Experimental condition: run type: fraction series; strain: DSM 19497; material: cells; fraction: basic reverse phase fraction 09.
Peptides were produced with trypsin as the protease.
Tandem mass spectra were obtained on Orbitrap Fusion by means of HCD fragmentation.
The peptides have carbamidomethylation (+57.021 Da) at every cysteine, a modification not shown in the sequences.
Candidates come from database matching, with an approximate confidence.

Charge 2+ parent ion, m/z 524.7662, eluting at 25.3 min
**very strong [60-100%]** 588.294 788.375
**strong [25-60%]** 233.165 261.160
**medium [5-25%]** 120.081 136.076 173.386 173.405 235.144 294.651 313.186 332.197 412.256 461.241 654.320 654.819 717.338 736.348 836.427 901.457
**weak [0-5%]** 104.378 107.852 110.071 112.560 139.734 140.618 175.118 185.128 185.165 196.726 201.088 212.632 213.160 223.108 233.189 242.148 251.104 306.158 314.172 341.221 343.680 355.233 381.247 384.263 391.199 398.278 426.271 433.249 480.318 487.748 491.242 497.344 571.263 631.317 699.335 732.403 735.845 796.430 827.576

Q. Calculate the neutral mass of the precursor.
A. It comes to 1047.518 Da, via (m/z − 1.00728) × 2.

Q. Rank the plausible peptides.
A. FLAEPGQMR
Match probability: 99%

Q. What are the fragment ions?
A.
immonium F	120.081
y1	175.118
int LA	185.128
int AE	201.088
a2	233.165
b2	261.160
y5^2	294.651
y2	306.158
int LAE	314.172
b3	332.197
b4	461.241
y4	491.242
y5-NH3	571.263
y5	588.294
y6	717.338
y7	788.375
y8	901.457

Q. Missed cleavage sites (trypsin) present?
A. It has none.

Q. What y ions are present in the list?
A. y1, y2, y4, y5, y6, y7 and y8.